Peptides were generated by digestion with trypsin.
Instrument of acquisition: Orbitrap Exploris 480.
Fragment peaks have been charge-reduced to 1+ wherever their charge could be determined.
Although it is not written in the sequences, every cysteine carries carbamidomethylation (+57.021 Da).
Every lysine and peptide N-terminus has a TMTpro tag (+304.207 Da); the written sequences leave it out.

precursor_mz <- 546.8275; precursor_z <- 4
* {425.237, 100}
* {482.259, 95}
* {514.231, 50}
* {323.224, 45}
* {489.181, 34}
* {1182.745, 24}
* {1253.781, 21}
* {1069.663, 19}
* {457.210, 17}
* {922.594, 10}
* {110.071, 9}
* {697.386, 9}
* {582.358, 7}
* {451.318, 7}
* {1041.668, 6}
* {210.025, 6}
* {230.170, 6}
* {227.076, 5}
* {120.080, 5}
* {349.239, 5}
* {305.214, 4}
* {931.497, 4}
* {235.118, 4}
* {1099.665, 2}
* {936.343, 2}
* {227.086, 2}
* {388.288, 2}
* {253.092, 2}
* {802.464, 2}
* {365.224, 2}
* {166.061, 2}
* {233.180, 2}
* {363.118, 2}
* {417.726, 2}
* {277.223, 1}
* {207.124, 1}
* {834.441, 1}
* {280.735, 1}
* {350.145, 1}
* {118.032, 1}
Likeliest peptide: KGQFLAPHDMK
Assignment confidence: 99%
Explained intensity: 25% | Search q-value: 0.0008
Fragment annotation:
  1182.745 b5
  1253.781 b6
  1069.663 b4
  922.594 b3
  110.071 imm H
  697.386 y3
  582.358 y2
  451.318 y1
  1041.668 a4
  120.080 imm F
  305.214 intact tag
  931.497 y5
  417.726 y4(2+)
  834.441 y4
  350.145 internal PHD